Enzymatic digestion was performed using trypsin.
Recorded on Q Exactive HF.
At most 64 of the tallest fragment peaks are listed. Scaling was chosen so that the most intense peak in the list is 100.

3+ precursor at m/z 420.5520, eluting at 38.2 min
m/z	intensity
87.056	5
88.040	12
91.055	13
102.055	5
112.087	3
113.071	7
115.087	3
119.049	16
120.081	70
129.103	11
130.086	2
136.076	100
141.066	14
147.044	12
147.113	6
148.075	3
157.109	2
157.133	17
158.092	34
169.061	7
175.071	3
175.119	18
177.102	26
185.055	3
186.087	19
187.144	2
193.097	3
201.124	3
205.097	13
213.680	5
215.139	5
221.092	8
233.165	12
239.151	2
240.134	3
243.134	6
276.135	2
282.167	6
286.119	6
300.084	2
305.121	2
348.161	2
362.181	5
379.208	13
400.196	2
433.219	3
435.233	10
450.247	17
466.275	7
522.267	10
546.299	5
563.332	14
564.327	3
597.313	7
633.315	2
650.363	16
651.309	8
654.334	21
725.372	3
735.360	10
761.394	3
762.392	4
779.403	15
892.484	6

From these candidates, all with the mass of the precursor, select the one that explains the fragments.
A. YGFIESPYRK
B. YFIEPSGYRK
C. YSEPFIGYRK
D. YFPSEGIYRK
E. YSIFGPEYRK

A - YGFIESPYRK.

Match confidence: very high
Fragment assignments:
* 136.076 = Y immonium
* 120.081 = F immonium
* 650.363 = y5
* 779.403 = y6
* 563.332 = y4
* 129.103 = y1-H2O
* 221.092 = b2
* 466.275 = y3
* 892.484 = y7
* 282.167 = y4²⁺
* 147.113 = y1
* 102.055 = E immonium
* 546.299 = y4-NH3
* 193.097 = a2
* 761.394 = y6-H2O
* 112.087 = R-NH3 immonium
* 130.086 = y1-NH3